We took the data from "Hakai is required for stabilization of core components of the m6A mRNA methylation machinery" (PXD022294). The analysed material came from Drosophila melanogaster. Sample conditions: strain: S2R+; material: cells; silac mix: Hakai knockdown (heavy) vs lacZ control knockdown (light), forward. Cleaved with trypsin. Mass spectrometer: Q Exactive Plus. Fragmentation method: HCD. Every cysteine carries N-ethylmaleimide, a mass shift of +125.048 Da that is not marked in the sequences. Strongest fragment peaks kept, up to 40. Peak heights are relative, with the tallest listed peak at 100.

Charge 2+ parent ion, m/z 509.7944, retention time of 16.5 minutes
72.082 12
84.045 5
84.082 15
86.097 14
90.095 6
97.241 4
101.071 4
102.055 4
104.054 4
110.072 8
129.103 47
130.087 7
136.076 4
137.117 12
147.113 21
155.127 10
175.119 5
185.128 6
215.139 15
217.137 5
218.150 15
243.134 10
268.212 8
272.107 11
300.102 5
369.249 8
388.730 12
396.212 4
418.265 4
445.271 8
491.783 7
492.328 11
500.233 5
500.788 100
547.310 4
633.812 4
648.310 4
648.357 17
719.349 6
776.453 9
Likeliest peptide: ELKTETVAK, 0.99
PTMs: none; Formula: C44H79N11O16; Theoretical neutral mass: 1017.5706 Da; Precursor error: +3.6 ppm
Peak assignments:
72.082 12 imm(V)
84.045 5 imm(E-H2O)
84.082 15 imm(K-NH3)
86.097 14 imm(L/I)
90.095 6 ?
97.241 4 ?
101.071 4 ?
102.055 4 a1+
104.054 4 ?
110.072 8 ?
129.103 47 y1-H2O+
130.087 7 y1-NH3+
136.076 4 ?
137.117 12 ?
147.113 21 y1+
155.127 10 ?
175.119 5 ?
185.128 6 ?
215.139 15 a2+
217.137 5 ?
218.150 15 y2+
243.134 10 b2+
268.212 8 ?
272.107 11 ?
300.102 5 ?
369.249 8 ?
388.730 12 y7++
396.212 4 ?
418.265 4 y4+
445.271 8 y8++
491.783 7 ?
492.328 11 ?
500.233 5 ?
500.788 100 precursor-H2O++
547.310 4 y5+
633.812 4 ?
648.310 4 ?
648.357 17 y6+
719.349 6 ?
776.453 9 y7+